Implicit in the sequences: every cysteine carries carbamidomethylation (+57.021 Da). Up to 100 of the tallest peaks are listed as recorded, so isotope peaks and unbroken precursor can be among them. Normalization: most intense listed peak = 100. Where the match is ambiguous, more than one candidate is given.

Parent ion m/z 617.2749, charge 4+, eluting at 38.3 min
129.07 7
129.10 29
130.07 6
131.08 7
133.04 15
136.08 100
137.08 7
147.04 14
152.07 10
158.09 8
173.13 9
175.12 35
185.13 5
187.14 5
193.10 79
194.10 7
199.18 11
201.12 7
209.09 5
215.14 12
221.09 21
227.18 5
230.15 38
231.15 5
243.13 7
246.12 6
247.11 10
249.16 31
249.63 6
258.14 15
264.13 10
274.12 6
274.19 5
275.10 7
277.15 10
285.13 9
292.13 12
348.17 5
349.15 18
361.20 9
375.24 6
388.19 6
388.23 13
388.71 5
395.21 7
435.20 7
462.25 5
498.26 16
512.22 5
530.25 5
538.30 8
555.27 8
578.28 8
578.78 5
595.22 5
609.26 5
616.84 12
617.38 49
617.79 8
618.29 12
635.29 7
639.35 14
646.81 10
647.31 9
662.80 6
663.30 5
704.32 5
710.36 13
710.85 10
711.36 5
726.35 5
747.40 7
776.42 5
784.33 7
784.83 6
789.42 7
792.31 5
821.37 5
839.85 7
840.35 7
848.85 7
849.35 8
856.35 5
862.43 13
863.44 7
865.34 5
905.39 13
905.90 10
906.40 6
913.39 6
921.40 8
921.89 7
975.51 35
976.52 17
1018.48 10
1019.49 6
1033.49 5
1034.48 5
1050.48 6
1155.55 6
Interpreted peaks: -
Best match: not identified
Observed mass: 2465.070 Da

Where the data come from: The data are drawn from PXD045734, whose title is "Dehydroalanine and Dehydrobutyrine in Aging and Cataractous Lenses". The sample was obtained from Homo sapiens. Sample conditions: material: lens fiber cells; extract: urea-insoluble fraction; lens region: cortex. Proteins were proteolysed with trypsin. Acquisition details: instrument Q Exactive, fragmentation HCD.